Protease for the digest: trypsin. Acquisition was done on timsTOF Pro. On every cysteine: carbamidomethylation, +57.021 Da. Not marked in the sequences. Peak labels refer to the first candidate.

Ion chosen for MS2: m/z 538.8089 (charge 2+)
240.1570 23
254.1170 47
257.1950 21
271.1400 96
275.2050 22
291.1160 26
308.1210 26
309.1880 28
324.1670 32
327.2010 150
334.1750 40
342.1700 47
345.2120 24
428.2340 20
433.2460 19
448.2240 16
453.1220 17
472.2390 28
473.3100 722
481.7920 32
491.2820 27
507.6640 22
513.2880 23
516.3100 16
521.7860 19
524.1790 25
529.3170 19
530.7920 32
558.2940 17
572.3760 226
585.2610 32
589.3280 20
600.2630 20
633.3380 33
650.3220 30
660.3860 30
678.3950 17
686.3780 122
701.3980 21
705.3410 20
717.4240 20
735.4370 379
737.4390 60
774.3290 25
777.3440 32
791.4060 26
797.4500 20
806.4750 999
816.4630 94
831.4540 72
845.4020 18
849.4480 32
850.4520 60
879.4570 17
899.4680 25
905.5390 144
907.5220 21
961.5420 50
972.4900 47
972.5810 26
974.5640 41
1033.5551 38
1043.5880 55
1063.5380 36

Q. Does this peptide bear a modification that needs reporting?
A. Nope.

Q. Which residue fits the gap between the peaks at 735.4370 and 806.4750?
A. Between the peaks lies a gap of 71.0380, matching alanine (A), for which the residue mass is 71.0371.

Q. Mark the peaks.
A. {"b3-NH3": 254.1170, "y2-H2O": 257.1950, "b3": 271.1400, "y2": 275.2050, "b4-H2O": 324.1670, "internal PTK": 327.2010, "internal VAY": 334.1750, "internal VAYV": 433.2460, "y4": 473.3100, "y9++": 481.7920, "y5": 572.3760, "y6-H2O": 717.4240, "y6": 735.4370, "y7": 806.4750, "y8": 905.5390}

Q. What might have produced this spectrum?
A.
* NGVAYVPTKK | 99%